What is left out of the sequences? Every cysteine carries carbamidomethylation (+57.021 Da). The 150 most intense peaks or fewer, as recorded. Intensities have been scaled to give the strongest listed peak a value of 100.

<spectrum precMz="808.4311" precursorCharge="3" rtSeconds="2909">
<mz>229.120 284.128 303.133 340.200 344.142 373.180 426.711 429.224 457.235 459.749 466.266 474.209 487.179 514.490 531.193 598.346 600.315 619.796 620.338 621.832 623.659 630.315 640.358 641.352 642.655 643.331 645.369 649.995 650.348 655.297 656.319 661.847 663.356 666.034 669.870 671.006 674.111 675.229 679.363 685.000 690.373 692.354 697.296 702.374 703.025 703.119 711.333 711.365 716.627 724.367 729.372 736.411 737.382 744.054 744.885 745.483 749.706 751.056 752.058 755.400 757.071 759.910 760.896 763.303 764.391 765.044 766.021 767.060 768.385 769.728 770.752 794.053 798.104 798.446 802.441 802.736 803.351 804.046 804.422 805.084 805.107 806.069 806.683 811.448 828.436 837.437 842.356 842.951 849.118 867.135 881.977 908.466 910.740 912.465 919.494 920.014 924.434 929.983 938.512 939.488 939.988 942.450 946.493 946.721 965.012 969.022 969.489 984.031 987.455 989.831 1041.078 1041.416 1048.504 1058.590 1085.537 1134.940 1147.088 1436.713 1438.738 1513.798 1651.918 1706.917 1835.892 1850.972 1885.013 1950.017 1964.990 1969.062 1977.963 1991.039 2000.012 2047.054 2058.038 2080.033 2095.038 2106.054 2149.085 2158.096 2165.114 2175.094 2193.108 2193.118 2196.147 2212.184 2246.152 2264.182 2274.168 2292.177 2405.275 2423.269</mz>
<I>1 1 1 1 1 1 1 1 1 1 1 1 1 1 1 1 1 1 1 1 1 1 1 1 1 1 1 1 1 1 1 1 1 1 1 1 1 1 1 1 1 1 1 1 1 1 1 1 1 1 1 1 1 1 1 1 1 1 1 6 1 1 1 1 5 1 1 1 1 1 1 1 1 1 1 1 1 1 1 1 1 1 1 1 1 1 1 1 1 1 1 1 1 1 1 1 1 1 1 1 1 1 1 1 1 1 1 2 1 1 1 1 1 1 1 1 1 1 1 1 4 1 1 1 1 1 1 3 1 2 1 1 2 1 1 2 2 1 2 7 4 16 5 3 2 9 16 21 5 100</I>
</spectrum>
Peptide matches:
  VEDLESVGKGAVHDVKDVLDSVL	90%
Formula: C105H175N27O38; Precursor mass error: +5.1 ppm; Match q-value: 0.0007; From protein: Dermcidin (DCD, P81605); Termini: one end was not made by the enzyme; Order taken from the database: V1-E2, S6-V7, G8-A11, H13-D14, K16-V18
Labelled peaks: 229.120 is b_2; 344.142 is b_3; 457.235 is b_4; 620.338 is y_11 2+; 655.297 is b_6-H2O; 669.870 is y_12 2+; 768.385 is b_15 2+; 802.441 is prec-H2O 3+; 919.494 is y_18 2+; 939.488 is b_18 2+; 939.988 is b_18 2+ M+1; 984.031 is y_19 2+; 1085.537 is b_11; 1436.713 is b_14; 1651.918 is y_16; 1950.017 is y_19-NH3; 1991.039 is b_19; 2106.054 is b_20; 2165.114 is a_21; 2175.094 is b_21-H2O; 2193.108 is b_21; 2264.182 is a_22; 2274.168 is b_22-H2O; 2292.177 is b_22; 2423.269 is prec

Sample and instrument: This one is from Arabidopsis thaliana. The protein sample was treated with chymotrypsin for digestion.